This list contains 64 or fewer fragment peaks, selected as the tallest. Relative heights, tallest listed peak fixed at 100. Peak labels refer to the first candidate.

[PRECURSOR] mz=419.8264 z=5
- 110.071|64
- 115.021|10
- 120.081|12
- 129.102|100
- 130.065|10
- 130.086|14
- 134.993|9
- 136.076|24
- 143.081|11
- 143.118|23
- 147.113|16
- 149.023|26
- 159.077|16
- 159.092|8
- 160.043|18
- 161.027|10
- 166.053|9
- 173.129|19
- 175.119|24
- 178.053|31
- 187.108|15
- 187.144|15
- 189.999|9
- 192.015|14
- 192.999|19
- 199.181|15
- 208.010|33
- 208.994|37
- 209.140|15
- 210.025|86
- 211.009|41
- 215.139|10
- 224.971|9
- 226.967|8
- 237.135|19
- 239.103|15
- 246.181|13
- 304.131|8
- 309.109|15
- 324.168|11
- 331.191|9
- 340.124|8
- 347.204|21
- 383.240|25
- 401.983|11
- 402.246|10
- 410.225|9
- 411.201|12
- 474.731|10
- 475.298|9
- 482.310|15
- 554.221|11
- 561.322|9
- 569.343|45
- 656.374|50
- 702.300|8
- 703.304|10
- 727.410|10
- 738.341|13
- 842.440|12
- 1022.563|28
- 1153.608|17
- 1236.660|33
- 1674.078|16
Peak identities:
immonium H: 110.071
y1-H2O: 129.102
y1-NH3: 130.086
y1: 147.113
y2: 246.181
int. SVH: 324.168
int. HSD: 340.124
y3: 383.240
int. SSVH: 411.201
y4: 482.310
y5: 569.343
y6: 656.374
y7: 727.410
y8: 842.440
b11: 1153.608
First choice: MGIKTVAIHSDVDASSVHVK with an M+1 precursor (highly likely)
Modifications: none
Chemical formula: C90H152N26O29S
Matched intensity: 33%
Cleavages seen: 9 of 19
Residues whose order the peaks leave open: M1-D11

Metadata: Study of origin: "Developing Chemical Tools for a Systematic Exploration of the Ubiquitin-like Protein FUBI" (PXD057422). The material is from Homo sapiens. The protein sample was treated with trypsin for digestion. What were the spectra measured on? Orbitrap Exploris 480. The peak lists were processed by MaxQuant, which moves fragments of known charge to their 1+ m/z.